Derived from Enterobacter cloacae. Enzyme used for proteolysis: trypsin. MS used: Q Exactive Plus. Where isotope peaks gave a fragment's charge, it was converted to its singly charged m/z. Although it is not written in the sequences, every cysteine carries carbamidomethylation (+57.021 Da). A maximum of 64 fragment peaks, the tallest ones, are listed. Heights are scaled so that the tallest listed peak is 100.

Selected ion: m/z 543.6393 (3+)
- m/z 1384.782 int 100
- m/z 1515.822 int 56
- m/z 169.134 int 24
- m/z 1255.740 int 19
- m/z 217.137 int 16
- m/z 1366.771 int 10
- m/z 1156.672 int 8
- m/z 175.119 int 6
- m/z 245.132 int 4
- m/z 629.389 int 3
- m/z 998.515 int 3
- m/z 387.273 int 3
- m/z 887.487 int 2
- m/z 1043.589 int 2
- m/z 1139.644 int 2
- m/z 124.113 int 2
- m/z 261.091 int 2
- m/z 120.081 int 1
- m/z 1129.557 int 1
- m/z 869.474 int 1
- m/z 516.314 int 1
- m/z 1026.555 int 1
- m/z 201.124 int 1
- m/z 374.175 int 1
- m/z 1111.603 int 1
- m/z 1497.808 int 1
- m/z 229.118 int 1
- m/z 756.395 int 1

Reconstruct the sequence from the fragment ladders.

A neutral mass of 1627.896 Da follows from the precursor at m/z 543.6393 with charge 3+.

With water plus a proton (19.018) as the starting point, the y ladder from the C-terminus reads:
y1 175.119: +156.101 = R
y3 387.273: +212.154 = maybe L/I + V; order not shown
y4 516.314: +129.041 = E
y? 887.487: +371.173 = a gap, left open
y? 1043.589: +156.102 = R
y? 1156.672: +113.083 = L/I
y? 1255.740: +99.068 = V
y? 1384.782: +129.042 = E
y? 1515.822: +131.040 = M
How far from the last y ion to MH+? 113.08 = L/I

From the N-terminus, the b series, with one proton (1.007) as its origin:
b2 245.132: +244.125 = maybe F + P, or L/I + M; order not shown
b3 374.175: +129.043 = E

Partial sequence: LMEVLR(371.173 Da)E(212.154 Da)R. Read L as L or I.

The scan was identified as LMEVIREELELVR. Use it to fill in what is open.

- EEL: calculated 371.169, observed 371.173
- LV: calculated 212.152, observed 212.154
The peptide's calculated mass is 1627.897 Da.

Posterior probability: 99%
Explained peaks:
  175.119 y1
  387.273 y3
  516.314 y4
  887.487 y7
  1043.589 y8
  1156.672 y9
  1255.740 y10
  1384.782 y11
  1515.822 y12
  245.132 b2
  374.175 b3
  869.474 y7-H2O
  1026.555 y8-NH3
  1139.644 y9-NH3
  1366.771 y11-H2O
  1497.808 y12-H2O
  217.137 a2
  201.124 int. EV-CO
  229.118 int. EV
  261.091 int. ME